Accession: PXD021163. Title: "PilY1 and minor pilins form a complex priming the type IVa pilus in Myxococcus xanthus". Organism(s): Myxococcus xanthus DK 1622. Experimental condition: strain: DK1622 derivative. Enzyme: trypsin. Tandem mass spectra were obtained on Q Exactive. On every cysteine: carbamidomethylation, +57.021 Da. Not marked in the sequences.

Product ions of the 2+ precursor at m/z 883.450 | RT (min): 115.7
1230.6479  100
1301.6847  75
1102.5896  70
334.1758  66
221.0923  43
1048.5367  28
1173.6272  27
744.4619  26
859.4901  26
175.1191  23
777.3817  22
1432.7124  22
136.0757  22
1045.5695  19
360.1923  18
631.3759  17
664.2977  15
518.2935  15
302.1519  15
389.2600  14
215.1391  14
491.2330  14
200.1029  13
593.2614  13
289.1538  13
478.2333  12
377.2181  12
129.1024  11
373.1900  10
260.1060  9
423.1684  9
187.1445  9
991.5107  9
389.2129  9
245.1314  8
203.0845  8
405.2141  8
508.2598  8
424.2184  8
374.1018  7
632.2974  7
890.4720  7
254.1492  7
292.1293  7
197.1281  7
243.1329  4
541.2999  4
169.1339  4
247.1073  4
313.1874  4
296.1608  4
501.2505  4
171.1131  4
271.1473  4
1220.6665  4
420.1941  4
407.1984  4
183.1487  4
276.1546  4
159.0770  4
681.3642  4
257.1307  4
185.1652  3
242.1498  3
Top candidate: YGLMAGAGWDILETLR (near certain)
Molecular formula: C80H124N20O23S; Calculated mass: 1764.8869 Da; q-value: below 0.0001; Organism: Myxococcus xanthus; Residues whose order the peaks leave open: Y1-G2, E13-L15
Explained peaks: Y immonium = 136.0757; int. GL = 171.1131; y1+ = 175.1191; int. TL-CO = 187.1445; int. TL-H2O = 197.1281; int. AGA = 200.1029; b2-H2O+ = 203.0845; int. TL = 215.1391; b2+ = 221.0923; int. LE = 243.1329; int. LM = 245.1314; int. MAG = 260.1060; int. GLM = 302.1519; b3+ = 334.1758; int. GLMA = 373.1900; y4+ = 518.2935; y5+ = 631.3759; y6+ = 744.4619; y7+ = 859.4901; y8+ = 1045.5695; y9+ = 1102.5896; y10+ = 1173.6272; y11+ = 1230.6479; y12+ = 1301.6847